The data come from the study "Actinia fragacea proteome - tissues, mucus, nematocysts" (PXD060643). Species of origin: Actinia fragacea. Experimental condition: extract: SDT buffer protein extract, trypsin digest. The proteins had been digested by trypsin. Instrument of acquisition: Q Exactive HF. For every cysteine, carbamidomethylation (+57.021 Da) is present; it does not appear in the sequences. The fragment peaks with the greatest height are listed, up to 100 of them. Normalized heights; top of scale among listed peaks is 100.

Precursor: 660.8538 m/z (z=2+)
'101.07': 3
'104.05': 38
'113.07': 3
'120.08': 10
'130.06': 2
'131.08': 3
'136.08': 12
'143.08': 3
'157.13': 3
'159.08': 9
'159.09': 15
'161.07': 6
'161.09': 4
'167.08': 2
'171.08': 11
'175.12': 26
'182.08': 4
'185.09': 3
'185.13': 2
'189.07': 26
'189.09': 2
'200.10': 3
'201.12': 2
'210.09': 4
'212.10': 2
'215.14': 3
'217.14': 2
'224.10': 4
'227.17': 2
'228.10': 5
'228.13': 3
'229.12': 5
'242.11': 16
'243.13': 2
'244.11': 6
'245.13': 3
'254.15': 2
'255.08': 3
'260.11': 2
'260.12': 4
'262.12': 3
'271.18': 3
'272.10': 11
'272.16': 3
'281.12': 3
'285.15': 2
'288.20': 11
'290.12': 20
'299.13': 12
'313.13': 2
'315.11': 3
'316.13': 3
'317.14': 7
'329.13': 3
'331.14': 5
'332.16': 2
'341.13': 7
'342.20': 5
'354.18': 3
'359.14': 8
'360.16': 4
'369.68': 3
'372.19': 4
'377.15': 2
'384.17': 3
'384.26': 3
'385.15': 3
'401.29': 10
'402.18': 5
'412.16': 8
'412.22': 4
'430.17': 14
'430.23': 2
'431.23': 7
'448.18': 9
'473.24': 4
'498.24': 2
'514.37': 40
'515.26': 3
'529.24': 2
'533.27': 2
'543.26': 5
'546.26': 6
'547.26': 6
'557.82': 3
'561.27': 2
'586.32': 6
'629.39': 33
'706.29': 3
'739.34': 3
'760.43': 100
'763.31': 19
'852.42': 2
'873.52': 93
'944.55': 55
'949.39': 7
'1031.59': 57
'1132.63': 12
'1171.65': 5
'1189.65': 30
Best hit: MGTSAIMDLLLR, probability 0.99
Mods: none
Molecular formula: C56H101N15O17S2
Intensity explained: 76%
Bond coverage: 11 of 11
From protein: Serine/threonine-protein phosphatase 6 regulatory subunit 3-like (LOC116301048, A0A6P8IGW5)
Position in protein: 157-168
Specificity: one end was not made by the enzyme
Identified fragments:
104.05 → immonium M
131.08 → GT-CO internal
157.13 → AI-CO internal
159.08 → GT internal
161.07 → a2
161.09 → TS-CO internal
171.08 → TS-H2O internal
175.12 → y1
185.13 → AI internal
189.07 → b2
189.09 → TS internal
201.12 → DL-CO internal
217.14 → IM-CO internal
227.17 → LL internal
229.12 → DL internal
242.11 → TSA-H2O internal
245.13 → IM internal
254.15 → SAI-H2O internal
260.12 → TSA internal
262.12 → a3
271.18 → y2-NH3
272.10 → b3-H2O
272.16 → SAI internal
288.20 → y2
290.12 → b3
317.14 → GTSA internal
342.20 → DLL internal
359.14 → b4-H2O
360.16 → IMD internal
377.15 → b4
384.26 → y3-NH3
401.29 → y3
430.17 → b5-H2O
448.18 → b5
473.24 → IMDL internal
514.37 → y4
533.27 → a6
543.26 → b6-H2O
557.82 → y10-H2O²⁺
561.27 → b6
586.32 → y11-H2O²⁺
629.39 → y5
760.43 → y6
873.52 → y7
944.55 → y8
1031.59 → y9
1132.63 → y10
1171.65 → y11-H2O
1189.65 → y11